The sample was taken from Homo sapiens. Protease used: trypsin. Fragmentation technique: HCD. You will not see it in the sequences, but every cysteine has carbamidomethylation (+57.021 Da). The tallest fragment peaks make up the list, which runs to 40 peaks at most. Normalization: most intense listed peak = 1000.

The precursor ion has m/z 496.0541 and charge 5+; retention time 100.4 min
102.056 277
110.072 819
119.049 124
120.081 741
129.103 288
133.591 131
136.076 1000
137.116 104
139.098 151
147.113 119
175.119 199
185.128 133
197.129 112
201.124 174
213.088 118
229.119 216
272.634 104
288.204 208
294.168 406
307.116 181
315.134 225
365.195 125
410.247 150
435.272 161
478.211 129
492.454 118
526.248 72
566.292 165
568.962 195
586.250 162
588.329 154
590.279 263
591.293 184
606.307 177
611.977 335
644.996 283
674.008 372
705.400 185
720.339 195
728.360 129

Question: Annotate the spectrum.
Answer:
- 136.076: imm(Y)
- 110.072: imm(H)
- 120.081: imm(F)
- 294.168: b2
- 674.008: y16^3
- 611.977: y14^3
- 644.996: y15^3
- 102.056: imm(E)
- 229.119: b3^2
- 288.204: y2
- 175.119: y1
- 568.962: y13^3
- 435.272: y3
- 588.329: y9^2
- 410.247: y6^2
- 728.360: y17^3
- 492.454: prec-H2O^5
- 272.634: b4^2
- 526.248: b4-H2O

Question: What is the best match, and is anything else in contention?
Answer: RHYSVEEREDQIDRLDFIR
Assignment confidence: 99%

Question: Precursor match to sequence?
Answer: The expected m/z is 496.0524, making the error +3.5 ppm.

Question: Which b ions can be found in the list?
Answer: b2, b3 and b4.